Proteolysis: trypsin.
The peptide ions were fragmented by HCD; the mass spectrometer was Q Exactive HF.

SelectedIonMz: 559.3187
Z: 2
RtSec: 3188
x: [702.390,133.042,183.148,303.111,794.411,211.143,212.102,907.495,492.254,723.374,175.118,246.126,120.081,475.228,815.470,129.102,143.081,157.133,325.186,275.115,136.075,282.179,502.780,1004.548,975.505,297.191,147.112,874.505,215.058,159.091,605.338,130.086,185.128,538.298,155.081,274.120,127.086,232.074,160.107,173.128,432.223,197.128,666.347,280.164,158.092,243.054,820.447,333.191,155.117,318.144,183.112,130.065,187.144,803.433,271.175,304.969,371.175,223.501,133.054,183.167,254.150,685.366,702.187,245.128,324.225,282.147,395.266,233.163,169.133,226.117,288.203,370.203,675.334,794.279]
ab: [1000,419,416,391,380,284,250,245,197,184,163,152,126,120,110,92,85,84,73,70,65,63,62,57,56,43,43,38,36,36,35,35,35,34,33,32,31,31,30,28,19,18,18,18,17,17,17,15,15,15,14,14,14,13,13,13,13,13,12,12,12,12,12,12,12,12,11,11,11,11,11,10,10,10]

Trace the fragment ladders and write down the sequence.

Neutral precursor mass: 1116.623 Da, from m/z 559.3187 at charge 2+.

y-ion ladder, read starting at the C-terminus, from H2O plus a proton (19.018):
y1 175.118: +156.100 = R
y2 288.203: +113.085 = L/I
y4 538.298: +250.095 = a gap that may be S + Y (this step gives no order)
y5 666.347: +128.049 = Q
y6 723.374: +57.027 = G
y7 794.411: +71.037 = A
y8 907.495: +113.084 = L/I
y9 1004.548: +97.053 = P
How far from the last y ion to MH+? 113.08 = L/I

The b-ion series, read from the N-terminus, with a start of 1.007 (one proton):
b2 211.143: +210.136 = a gap that may be L/I + P (this step gives no order)
b3 324.225: +113.082 = L/I
b4 395.266: +71.041 = A

Together the steps give LPLAGQ<250.095>LR, with each open stretch written as its mass. Read L as L or I.

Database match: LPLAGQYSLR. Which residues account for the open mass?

- YS: calculated 250.095, observed 250.095
Its calculated mass is 1116.629 Da, and the precursor gives 1116.623.

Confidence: 99%
Matched peaks:
175.12	y1
288.20	y2
538.30	y4
666.35	y5
723.37	y6
794.41	y7
907.50	y8
1004.55	y9
502.78	y9^2+
211.14	b2
324.23	b3
395.27	b4
158.09	y1-17
271.18	y2-17
183.15	a2
282.18	internal PLA
136.08	imm(Y)
Looks chimeric with: AAC[Carbamidomethyl]LPLPGYR, charge 2, m/z 559.29; its peaks: b2 143.08, b3 303.11, y4 492.25, y5 605.34, y6 702.39, y7 815.47, y8 975.51